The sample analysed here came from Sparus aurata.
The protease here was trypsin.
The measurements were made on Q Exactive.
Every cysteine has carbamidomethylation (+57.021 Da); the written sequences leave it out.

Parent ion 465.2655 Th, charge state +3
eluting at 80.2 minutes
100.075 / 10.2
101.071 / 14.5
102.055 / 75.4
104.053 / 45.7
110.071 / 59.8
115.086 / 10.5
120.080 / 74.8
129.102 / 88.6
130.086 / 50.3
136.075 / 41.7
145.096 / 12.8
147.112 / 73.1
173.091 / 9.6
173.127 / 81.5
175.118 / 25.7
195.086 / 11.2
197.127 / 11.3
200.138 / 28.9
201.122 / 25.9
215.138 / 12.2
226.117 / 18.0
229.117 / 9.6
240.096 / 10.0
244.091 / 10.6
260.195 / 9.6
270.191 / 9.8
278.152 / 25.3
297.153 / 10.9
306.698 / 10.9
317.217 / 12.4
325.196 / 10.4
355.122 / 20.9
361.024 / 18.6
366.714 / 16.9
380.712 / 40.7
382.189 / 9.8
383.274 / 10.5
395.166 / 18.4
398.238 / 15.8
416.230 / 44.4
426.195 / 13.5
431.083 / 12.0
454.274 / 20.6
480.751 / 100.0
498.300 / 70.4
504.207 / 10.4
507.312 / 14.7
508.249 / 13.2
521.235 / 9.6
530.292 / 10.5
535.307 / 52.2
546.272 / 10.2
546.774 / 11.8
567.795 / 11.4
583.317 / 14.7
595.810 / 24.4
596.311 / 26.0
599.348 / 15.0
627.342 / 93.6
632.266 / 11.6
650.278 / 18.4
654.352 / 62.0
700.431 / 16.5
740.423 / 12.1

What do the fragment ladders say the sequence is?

Charge 3+ and m/z 465.2655 put the neutral mass of the precursor at 1392.775 Da.

We read the y series from the C-terminus, starting from water plus a proton (19.018):
y1 147.112: +128.094 = K
y2 260.195: +113.083 = L/I
y3 317.217: +57.022 = G
y4 454.274: +137.057 = H
y5 583.317: +129.043 = E
y6 654.352: +71.035 = A
From the final y ion to the whole peptide (MH+): 739.43 = a stretch that the mass alone does not identify

From the N-terminus, the b series, with one proton (1.007) as its origin:
b2 270.191: +269.184 = a gap consistent with L/I + R
b3 383.274: +113.083 = L/I
b4 498.300: +115.026 = D
b5 627.342: +129.042 = E
b6 740.423: +113.081 = L/I

What the steps support is [269.184]LDELAEHGLK; they leave the rest open. Mass does not tell L from I, so L stands for either.

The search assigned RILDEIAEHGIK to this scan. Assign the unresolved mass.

Gap 269.184 -> RI (269.185)
Peptide mass: 1392.773 Da (calculated).

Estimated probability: 99%
Peak labels: {"102.06": "imm(E)", "110.07": "imm(H)", "129.10": "y1-H2O", "130.09": "y1-NH3", "147.11": "y1", "260.20": "y2", "270.19": "b2", "317.22": "y3", "383.27": "b3", "395.17": "AEHG internal", "454.27": "y4", "498.30": "b4", "567.80": "b10^2+", "583.32": "y5", "599.35": "a5", "627.34": "b5", "654.35": "y6", "740.42": "b6"}